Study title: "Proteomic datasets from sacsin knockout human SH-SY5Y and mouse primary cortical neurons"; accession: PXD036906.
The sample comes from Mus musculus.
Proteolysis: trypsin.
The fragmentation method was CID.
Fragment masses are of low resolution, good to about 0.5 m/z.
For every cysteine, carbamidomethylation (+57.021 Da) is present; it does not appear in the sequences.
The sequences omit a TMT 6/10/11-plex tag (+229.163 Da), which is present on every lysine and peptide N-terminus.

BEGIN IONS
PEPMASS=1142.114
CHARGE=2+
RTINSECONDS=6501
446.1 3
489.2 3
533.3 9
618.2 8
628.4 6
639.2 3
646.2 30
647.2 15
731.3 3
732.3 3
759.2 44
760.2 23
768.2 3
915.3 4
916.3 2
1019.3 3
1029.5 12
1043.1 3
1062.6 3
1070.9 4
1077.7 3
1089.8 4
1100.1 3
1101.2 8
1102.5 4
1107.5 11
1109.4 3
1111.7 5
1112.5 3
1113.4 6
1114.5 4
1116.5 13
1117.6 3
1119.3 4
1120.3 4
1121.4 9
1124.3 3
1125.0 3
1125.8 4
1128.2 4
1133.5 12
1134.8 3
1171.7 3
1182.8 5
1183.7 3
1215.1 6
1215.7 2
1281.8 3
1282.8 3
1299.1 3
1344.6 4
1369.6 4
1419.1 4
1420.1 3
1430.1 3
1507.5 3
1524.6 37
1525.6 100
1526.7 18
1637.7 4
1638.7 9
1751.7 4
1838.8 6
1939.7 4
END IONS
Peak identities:
639.2,y5+
768.2,y6+
915.3,y7+
1524.6,y12+
1637.7,y13+
446.1,b2+
533.3,b3+
646.2,b4+
759.2,b5+
1507.5,y12-NH3+
628.4,b4-H2O+
618.2,a4+
731.3,a5+
647.2,b4+ 13C
760.2,b5+ 13C
916.3,y7+ 13C
Potential peptides:
#1 DTSLIPNVLWFEYTVTR | 0.99
Molecular formula: C104[13C]4H164N23[15N]O30; Theoretical neutral mass: 2282.2150 Da; Share of listed intensity explained: 37%; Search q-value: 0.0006; Source protein: Dolichyldiphosphatase 1 (Dolpp1, Q9JMF7); Residues: 207-223; Residues the ladder does not order: D1-T2, P6-W10, Y13-R17